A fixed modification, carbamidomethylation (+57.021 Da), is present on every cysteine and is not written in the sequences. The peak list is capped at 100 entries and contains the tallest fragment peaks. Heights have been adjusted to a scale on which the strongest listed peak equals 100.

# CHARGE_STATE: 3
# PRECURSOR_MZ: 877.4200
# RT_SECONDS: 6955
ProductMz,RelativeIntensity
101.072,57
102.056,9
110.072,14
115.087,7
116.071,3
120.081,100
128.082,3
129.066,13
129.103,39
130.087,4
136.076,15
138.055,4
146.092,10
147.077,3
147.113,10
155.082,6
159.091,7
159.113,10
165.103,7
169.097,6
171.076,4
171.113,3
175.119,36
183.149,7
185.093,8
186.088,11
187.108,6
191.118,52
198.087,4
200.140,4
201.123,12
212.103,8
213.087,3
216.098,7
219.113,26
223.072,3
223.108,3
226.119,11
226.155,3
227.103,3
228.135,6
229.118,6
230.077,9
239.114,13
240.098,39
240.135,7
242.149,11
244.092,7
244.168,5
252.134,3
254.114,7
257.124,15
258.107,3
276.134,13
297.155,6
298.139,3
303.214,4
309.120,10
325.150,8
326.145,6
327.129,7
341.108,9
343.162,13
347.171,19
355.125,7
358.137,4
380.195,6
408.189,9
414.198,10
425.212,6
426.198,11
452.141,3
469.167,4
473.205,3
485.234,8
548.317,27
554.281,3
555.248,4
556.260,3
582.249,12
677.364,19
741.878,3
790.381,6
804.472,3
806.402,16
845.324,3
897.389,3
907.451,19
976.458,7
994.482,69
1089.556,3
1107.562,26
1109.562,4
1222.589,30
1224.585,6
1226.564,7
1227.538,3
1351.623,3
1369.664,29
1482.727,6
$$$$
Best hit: AFQQSVEQDNLFDISTEEGSTKR at M+1 (90%)
Formula: C111H173N31O43; Explained intensity: 62%; Stretches of unproven order: A1-F2, Q4-E7, Q8-N10, G19-T21
Ions assigned: imm. Q at 101.07, imm. E at 102.06, imm. F at 120.08, internal SV-CO at 159.11, internal SV-H2O at 169.10, y1 at 175.12, internal SV at 187.11, a2 at 191.12, internal QS-H2O at 198.09, internal NL-CO at 200.14, internal IS at 201.12, internal QS at 216.10, b2 at 219.11, internal NL at 228.14, internal VE at 229.12, internal DN at 230.08, internal EQ-H2O at 240.10, internal QD at 244.09, internal QQ at 257.12, internal EQ at 258.11, internal FQ at 276.13, y2 at 303.21, internal DNL at 343.16, b3 at 347.17, internal QDN at 358.14, y5 at 548.32, y10 2+ at 554.28, y6 at 677.36, y13 2+ at 741.88, b7 at 790.38, y7 at 806.40, y8 at 907.45, y9 at 994.48, y10-H2O at 1089.56, y10 at 1107.56, y11 at 1222.59, y12 at 1369.66

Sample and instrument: The sample material stems from Homo sapiens. Experimental condition: material: peripheral blood mononuclear cells; treatment: untreated control; extract: nuclear proteins; method: Q Exactive LC-MS/MS. Digestion enzyme: trypsin. Fragmentation | HCD.